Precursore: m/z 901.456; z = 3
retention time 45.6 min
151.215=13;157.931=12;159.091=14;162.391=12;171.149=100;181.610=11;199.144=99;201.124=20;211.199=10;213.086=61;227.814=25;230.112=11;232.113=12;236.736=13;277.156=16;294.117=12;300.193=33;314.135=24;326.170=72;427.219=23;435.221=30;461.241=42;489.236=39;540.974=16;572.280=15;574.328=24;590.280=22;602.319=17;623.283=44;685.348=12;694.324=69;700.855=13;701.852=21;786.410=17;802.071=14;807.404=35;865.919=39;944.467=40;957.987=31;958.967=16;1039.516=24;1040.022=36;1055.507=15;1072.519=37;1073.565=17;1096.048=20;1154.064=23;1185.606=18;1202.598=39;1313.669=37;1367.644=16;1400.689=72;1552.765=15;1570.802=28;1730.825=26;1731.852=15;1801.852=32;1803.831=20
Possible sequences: {"VVTPDLYIAC[Carbamidomethyl]GISGAIQHLAGMSNSK": "99%"}
Modifications: carbamidomethylation on C10
Monoisotopic mass: 2701.3568 Da
Bond coverage: 17 of 25
Measured neutral mass: 2701.346 Da
Stretches of unproven order: P4-D5, G11-I12, G14-A15, G21-M22, S23-K26
Identified fragments: y4 435.22, y6 623.28, y7 694.32, y8 807.40, y9 944.47, y10 1072.52, y11 1185.61, y13 1313.67, y14 1400.69, y14²⁺ 700.86, y16 1570.80, y17 1730.83, y17²⁺ 865.92, y18 1801.85, y19²⁺ 957.99, y20²⁺ 1039.52, y21²⁺ 1096.05, b2 199.14, b3 300.19, y10-NH3 1055.51, y16-H2O 1552.77, a2 171.15, internal VT 201.12, internal PD 213.09, internal LY 277.16, internal TPD 314.14, internal PDL 326.17, internal TPDL 427.22, internal PDLY 489.24, internal PDLYI 602.32, y20²⁺ 13C 1040.02

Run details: Protein cleavage by trypsin. Fragmentation was carried out by HCD, with Q Exactive HF as the instrument.